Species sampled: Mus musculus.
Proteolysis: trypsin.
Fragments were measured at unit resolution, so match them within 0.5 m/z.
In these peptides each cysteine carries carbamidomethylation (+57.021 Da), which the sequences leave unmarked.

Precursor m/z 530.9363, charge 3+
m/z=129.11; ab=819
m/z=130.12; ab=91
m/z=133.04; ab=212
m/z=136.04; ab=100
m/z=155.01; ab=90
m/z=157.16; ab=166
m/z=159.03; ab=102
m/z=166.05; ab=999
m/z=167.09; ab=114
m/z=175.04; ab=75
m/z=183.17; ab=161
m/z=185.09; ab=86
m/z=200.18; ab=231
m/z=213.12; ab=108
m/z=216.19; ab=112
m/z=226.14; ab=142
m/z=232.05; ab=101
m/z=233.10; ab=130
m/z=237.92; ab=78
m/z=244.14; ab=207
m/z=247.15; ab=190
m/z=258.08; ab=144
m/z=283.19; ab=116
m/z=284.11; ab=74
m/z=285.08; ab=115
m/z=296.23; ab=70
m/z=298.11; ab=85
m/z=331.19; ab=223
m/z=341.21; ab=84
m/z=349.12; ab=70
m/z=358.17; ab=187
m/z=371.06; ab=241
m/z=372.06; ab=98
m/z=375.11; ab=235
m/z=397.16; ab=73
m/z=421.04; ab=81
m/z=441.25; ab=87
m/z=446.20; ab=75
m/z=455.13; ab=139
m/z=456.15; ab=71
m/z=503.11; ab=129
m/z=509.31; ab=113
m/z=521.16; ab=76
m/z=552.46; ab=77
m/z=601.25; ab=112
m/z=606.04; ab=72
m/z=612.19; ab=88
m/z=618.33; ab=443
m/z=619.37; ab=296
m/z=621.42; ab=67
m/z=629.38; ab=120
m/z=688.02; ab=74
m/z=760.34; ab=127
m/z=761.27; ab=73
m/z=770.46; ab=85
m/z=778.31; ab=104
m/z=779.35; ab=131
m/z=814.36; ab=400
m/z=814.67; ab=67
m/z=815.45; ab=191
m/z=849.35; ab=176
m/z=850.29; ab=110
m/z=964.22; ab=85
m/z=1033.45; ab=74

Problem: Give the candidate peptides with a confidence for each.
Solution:
1) GVTGGSVAIACPYNPK [near certain]

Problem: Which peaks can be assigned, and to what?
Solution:
m/z 244.14: y2
m/z 358.17: y3
m/z 521.16: y4
m/z 618.33: y5
m/z 778.31: y6
m/z 849.35: y7
m/z 1033.45: y9
m/z 157.16: b2
m/z 258.08: b3
m/z 629.38: b8
m/z 226.14: y2-18
m/z 760.34: y6-18
m/z 441.25: b6-18
m/z 129.11: a2 or y1-18
m/z 601.25: y5-17 or y11-18^2
m/z 136.04: Y immonium
m/z 850.29: y7 13C

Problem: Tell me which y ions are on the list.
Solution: y2, y3, y4, y5, y6, y7 and y9.

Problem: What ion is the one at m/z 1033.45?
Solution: m/z 1033.45 is labelled y9, which refers to the last 9 residues (AIACPYNPK), charge 1+.

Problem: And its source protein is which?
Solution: Polymeric immunoglobulin receptor (Pigr, O70570), residues 360 to 375.